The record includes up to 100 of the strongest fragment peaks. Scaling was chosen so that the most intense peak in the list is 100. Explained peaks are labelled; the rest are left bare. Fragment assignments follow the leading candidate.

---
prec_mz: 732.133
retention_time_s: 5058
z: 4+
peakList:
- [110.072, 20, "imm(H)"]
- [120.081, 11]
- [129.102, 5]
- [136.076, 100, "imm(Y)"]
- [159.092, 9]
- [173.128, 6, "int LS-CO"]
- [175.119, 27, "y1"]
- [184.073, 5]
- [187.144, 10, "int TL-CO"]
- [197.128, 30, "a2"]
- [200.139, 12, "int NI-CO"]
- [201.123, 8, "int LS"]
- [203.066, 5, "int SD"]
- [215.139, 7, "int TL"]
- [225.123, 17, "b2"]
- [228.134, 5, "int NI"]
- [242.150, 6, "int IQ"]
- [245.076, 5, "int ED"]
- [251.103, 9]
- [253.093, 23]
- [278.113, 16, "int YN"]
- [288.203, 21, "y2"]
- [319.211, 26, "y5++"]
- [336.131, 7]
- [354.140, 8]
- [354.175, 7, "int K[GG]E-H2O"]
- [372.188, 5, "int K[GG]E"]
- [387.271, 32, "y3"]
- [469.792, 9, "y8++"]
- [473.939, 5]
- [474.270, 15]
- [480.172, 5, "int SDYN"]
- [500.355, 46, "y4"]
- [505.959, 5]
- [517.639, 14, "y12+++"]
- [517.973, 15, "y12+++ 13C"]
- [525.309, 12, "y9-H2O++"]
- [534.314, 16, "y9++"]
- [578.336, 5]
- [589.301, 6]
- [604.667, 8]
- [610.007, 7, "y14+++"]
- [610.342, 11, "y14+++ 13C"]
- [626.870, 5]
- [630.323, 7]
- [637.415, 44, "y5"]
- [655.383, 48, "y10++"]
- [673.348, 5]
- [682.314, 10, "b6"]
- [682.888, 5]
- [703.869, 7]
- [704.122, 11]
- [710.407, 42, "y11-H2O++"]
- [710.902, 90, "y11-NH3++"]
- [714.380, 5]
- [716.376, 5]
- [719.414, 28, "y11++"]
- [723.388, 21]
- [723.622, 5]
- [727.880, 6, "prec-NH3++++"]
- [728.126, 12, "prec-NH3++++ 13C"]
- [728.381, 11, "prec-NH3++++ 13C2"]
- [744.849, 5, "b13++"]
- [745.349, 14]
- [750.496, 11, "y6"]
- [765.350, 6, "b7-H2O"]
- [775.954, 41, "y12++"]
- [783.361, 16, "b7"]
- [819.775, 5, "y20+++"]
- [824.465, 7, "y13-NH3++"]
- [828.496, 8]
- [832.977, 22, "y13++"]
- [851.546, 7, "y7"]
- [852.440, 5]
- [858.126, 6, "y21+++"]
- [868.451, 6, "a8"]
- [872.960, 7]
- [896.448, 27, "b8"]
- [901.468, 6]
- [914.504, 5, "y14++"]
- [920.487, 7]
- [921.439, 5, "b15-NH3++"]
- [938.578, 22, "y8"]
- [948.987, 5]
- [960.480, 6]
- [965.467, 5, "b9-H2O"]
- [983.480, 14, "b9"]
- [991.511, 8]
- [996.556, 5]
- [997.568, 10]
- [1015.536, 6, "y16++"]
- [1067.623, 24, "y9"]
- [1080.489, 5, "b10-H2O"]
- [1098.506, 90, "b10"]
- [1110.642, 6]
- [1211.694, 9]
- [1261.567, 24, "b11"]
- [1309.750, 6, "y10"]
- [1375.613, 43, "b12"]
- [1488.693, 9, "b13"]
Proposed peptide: [Gln->pyro-Glu]-QLEDGRTLSDYNIQK[GG]ESTLHLVLR [99%]
PTMs: cyclisation to pyroglutamate on the N-terminus and a diglycine remnant of ubiquitin on K15; Chemical formula: C126H205N37O43; Theoretical neutral mass: 2924.4992 Da; Explained intensity: 81%; Observed mass: 2924.503 Da

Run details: The biological source of the sample is Phaffia rhodozyma. Conditions of this sample: strain: CBS 6938; genotype: wild type; material: cells; time: 12 h culture; extract: K-ε-GG ubiquitin remnant peptide enrichment. The proteins were cleaved with trypsin. Fragmentation was carried out by HCD, with Q Exactive HF-X as the instrument.